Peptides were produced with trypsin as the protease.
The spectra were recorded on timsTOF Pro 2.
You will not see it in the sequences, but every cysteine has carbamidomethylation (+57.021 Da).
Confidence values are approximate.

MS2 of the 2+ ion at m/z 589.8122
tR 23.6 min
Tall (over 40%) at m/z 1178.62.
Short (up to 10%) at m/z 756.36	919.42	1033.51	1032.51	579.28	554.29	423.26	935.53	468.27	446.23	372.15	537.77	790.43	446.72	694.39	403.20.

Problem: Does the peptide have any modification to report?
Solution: No.

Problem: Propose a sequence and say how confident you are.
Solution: AGDQIRDYIK [confident, 99%]

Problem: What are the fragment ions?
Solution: 1178.62 (precursor); 756.36 (b7); 919.42 (b8); 1033.51 (y8-NH3); 1032.51 (b9); 554.29 (y9^2); 423.26 (y3); 935.53 (y7); 468.27 (y7^2); 372.15 (b4); 790.43 (y6-NH3); 694.39 (y5)

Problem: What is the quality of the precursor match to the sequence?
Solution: The m/z should be 589.8118 in theory, so the error is +0.6 ppm.

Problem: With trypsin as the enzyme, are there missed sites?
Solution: Total missed: 1 (after R6).

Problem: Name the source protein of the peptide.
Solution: Subtilisin-like protease SBT1.4 (SBT1.4, Q9LVJ1), residues 456 to 465 (shared; other genes: 2).

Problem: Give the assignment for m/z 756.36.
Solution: For m/z 756.36, the assignment is b7: the first 7 residues (AGDQIRD), charge 1+.